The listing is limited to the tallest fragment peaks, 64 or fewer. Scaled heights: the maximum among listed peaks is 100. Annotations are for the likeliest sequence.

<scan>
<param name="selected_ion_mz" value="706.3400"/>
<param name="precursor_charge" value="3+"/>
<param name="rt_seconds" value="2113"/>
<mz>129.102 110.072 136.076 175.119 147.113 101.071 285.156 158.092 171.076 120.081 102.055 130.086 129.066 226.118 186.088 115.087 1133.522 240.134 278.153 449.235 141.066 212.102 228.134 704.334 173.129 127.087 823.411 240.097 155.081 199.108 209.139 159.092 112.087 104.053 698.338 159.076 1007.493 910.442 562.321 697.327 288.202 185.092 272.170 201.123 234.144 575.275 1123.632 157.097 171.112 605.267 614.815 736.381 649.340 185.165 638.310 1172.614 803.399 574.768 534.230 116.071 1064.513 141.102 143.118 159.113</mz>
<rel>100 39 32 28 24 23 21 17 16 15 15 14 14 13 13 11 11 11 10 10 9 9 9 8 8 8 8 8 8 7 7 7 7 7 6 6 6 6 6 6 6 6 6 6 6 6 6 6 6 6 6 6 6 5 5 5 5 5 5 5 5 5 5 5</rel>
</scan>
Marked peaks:
m/z 101.071: imm(Q)
m/z 129.102: y1-H2O
m/z 130.086: y1-NH3
m/z 147.113: y1
m/z 158.092: a2
m/z 186.088: b2
m/z 212.102: int(GPG)
m/z 234.144: y2
m/z 285.156: b3
m/z 449.235: y5
m/z 562.321: y6
m/z 638.310: y15^2+
m/z 649.340: y7
m/z 736.381: y8
m/z 823.411: y9
m/z 910.442: y10
m/z 1007.493: y11
m/z 1064.513: y12
ID: NAVASVQN[Deamidated]GPGGGPSSSSIGSASK
Chance of being right: 85%
Other contenders: NAVASVQ[Deamidated]NGPGGGPSSSSIGSASK (prob. 10%)
Same sequence; the site is what is uncertain.
PTMs: deamidation on N8; Organism: Homo sapiens; Residues the ladder does not order: N1-A2, A4-G9, P10-G12, G20-A22

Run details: Biological source: Homo sapiens. Sample details: material: peripheral blood mononuclear cells; treatment: inflammatory stimulation plus dexamethasone; extract: nuclear proteins; method: Q Exactive LC-MS/MS. The proteins had been digested by trypsin. The peptide ions were fragmented by HCD.